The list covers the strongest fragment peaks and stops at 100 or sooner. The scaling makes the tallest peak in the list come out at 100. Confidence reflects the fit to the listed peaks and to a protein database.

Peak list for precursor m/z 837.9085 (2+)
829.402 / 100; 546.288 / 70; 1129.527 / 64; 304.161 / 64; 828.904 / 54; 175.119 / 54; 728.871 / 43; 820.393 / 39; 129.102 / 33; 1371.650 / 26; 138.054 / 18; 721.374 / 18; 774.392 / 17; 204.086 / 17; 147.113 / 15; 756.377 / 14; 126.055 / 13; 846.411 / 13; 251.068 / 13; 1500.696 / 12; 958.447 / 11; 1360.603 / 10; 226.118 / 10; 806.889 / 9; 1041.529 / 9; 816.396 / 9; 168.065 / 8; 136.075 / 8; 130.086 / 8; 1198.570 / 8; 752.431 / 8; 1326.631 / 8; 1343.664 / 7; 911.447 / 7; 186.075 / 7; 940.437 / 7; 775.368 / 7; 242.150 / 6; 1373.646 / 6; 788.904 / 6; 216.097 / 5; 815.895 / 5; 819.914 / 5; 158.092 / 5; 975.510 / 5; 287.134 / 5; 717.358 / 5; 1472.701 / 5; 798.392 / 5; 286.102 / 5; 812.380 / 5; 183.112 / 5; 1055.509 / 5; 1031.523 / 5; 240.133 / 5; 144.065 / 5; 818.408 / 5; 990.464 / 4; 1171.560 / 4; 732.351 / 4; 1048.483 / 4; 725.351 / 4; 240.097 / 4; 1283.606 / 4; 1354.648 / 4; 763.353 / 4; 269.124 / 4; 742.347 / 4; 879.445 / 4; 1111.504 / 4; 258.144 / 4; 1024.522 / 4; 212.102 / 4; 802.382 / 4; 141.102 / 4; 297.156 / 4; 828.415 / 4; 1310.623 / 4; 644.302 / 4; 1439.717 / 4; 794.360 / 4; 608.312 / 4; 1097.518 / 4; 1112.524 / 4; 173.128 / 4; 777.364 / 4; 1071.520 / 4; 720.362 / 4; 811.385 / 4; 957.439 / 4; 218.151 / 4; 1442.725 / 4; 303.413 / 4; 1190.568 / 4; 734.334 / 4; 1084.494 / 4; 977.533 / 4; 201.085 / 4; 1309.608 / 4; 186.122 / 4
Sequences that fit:
* W[Dioxidation]LQTREPADLEER (90%)
Elemental formula: C71H111N21O26
Theoretical neutral mass: 1673.8009 Da
Mass error: +0.9 ppm
Cleavages seen: 8 of 12
Measured neutral mass: 1673.802 Da
Explained peaks: 158.092 -> y1-NH3, 175.119 -> y1, 242.150 -> int. LQ, 287.134 -> y2-NH3, 304.161 -> y2, 546.288 -> y4, 720.362 -> y12-NH3(2+), 728.871 -> y12(2+), 732.351 -> y6, 812.380 -> y7-NH3, 828.904 -> p-H2O(2+), 829.402 -> y7, 846.411 -> b6, 940.437 -> y8-H2O, 958.447 -> y8, 1097.518 -> y9-NH3, 1129.527 -> b9, 1198.570 -> y10-NH3, 1326.631 -> y11-NH3, 1343.664 -> y11, 1371.650 -> b11, 1439.717 -> y12-NH3, 1472.701 -> a12, 1500.696 -> b12

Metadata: Proteolytic enzyme: trypsin. Which instrument and fragmentation? Orbitrap Fusion and HCD.